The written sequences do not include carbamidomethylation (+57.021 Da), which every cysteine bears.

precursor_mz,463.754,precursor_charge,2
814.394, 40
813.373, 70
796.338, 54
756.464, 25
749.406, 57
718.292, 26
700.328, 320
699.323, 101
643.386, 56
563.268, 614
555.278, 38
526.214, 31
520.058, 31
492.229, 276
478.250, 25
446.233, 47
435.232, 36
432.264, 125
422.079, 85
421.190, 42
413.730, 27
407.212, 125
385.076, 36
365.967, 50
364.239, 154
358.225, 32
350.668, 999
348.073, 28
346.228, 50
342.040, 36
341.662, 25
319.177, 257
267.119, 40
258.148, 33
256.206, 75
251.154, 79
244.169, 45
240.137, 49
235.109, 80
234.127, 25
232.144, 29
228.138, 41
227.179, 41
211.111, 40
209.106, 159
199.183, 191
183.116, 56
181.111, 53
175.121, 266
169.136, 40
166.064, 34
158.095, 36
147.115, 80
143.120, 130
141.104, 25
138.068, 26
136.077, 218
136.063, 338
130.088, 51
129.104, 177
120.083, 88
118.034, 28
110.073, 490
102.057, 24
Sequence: IIHATDQ[Deamidated]K
Match confidence: 0.95
Next best: none close
Modifications: deamidation on Q7; Molecular formula: C40H67N11O14; Matched intensity: 56%; Source protein: DUF4828 domain-containing protein (RAK27_01815, A0AAW9K0U6); Taxon: Carnobacterium maltaromaticum
Peaks accounted for:
814.394, 40 "?"
813.373, 70 "?"
796.338, 54 "?"
756.464, 25 "?"
749.406, 57 "?"
718.292, 26 "?"
700.328, 320 "y6"
699.323, 101 "?"
643.386, 56 "?"
563.268, 614 "y5"
555.278, 38 "?"
526.214, 31 "?"
520.058, 31 "?"
492.229, 276 "y4"
478.250, 25 "?"
446.233, 47 "?"
435.232, 36 "?"
432.264, 125 "?"
422.079, 85 "?"
421.190, 42 "?"
413.730, 27 "?"
407.212, 125 "y7^2"
385.076, 36 "?"
365.967, 50 "?"
364.239, 154 "b3"
358.225, 32 "?"
350.668, 999 "y6^2"
348.073, 28 "?"
346.228, 50 "b3-18"
342.040, 36 "?"
341.662, 25 "y6-18^2"
319.177, 257 "?"
267.119, 40 "?"
258.148, 33 "y2-18"
256.206, 75 "?"
251.154, 79 "int. IH"
244.169, 45 "?"
240.137, 49 "?"
235.109, 80 "?"
234.127, 25 "?"
232.144, 29 "?"
228.138, 41 "?"
227.179, 41 "b2"
211.111, 40 "?"
209.106, 159 "int. HA"
199.183, 191 "a2"
183.116, 56 "?"
181.111, 53 "int. HA-28"
175.121, 266 "?"
169.136, 40 "?"
166.064, 34 "?"
158.095, 36 "?"
147.115, 80 "y1"
143.120, 130 "?"
141.104, 25 "?"
138.068, 26 "?"
136.077, 218 "?"
136.063, 338 "?"
130.088, 51 "y1-17"
129.104, 177 "y1-18"
120.083, 88 "?"
118.034, 28 "?"
110.073, 490 "imm(H)"
102.057, 24 "?"

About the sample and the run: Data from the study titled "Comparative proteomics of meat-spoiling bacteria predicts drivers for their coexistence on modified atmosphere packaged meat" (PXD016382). Recorded for this sample: material: bacterial cells; medium: meat simulation medium; time: exponential growth phase. Digest: trypsin. Instrument used: Q Exactive HF-X. Fragmentation used: HCD.